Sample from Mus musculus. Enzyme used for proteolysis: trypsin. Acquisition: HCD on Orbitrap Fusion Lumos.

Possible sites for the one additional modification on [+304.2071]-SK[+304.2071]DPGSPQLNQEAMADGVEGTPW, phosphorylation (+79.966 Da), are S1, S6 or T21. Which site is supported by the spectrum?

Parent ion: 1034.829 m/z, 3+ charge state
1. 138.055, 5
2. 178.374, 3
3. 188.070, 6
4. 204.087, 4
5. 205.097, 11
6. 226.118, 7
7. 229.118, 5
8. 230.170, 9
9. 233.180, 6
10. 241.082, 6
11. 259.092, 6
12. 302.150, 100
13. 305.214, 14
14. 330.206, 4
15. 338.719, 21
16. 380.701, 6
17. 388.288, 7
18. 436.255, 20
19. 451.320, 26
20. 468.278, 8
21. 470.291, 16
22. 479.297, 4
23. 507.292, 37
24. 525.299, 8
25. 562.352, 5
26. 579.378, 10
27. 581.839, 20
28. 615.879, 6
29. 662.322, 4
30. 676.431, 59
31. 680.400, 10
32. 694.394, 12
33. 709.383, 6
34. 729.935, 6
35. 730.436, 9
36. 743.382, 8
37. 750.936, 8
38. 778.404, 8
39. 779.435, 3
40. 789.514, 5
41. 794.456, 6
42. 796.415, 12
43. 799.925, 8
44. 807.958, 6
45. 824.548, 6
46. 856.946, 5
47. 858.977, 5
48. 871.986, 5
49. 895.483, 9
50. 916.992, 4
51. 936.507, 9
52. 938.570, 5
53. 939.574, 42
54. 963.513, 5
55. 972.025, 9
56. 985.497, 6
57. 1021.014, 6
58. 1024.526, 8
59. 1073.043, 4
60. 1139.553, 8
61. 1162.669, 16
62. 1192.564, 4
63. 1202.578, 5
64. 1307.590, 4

The modification is located at S6, i.e. [+304.2071]-SK[+304.2071]DPGS[+79.9663]PQLNQEAMADGVEGTPW. A modification at S6 accounts for b3²⁺ at 470.291, b2 at 824.548 and b3 at 939.574, whereas one at S1 does not. When tested against b8²⁺ at 743.382, b9²⁺ at 799.925 and b13²⁺ at 1021.014, the placement at S6 holds and the placement at T21 does not.

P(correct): 0.99
Peak annotations: 205.10: y1, 226.12: internal PQ, 229.12: internal VE, 302.15: y2, 305.21: whole tag, 470.29: b3²⁺, 581.84: b6-H3PO4²⁺, 694.39: b8-H3PO4²⁺, 743.38: b8²⁺, 750.94: b9-H3PO4²⁺, 799.93: b9²⁺, 807.96: b10-H3PO4²⁺, 824.55: b2, 856.95: b10²⁺, 871.99: b11-H3PO4²⁺, 936.51: b12-H3PO4²⁺, 939.57: b3, 972.03: b13-H3PO4²⁺, 985.50: b12²⁺, 1021.01: b13²⁺, 1162.67: b6-H3PO4